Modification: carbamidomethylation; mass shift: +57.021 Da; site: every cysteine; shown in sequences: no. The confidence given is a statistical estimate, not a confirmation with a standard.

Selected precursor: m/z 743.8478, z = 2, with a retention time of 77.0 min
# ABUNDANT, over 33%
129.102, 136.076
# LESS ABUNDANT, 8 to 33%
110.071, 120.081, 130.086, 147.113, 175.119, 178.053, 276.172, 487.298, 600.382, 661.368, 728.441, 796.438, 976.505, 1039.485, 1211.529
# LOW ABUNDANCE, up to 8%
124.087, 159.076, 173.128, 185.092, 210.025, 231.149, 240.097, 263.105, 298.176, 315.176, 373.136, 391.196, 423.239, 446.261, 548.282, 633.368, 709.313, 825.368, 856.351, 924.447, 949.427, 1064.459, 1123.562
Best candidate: FKFDMEQDEAVK
Estimated probability: 90%
Other contenders: none found
Monoisotopic mass: 1485.6810 Da | Precursor mass error: +0.0 ppm | Intensity explained: 44% | Protein: Proteasome subunit beta (G4VSW3) | Position in protein: 180-191 | Observed mass: 1485.681 Da
Peak labels:
* 120.08 = imm F
* 129.10 = y(1)-H2O
* 130.09 = y(1)-NH3
* 147.11 = y(1)
* 276.17 = b(2)
* 373.14 = internal-EQD
* 391.20 = internal-KFD
* 423.24 = b(3)
* 446.26 = y(4)
* 949.43 = y(8)
* 1064.46 = y(9)
* 1211.53 = y(10)

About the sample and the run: Sample from Schistosoma mansoni. Conditions of this sample: material: male posterior third (back end); time: adult, 45 days after mouse infection; sex: male. Proteins were subjected to digestion with trypsin.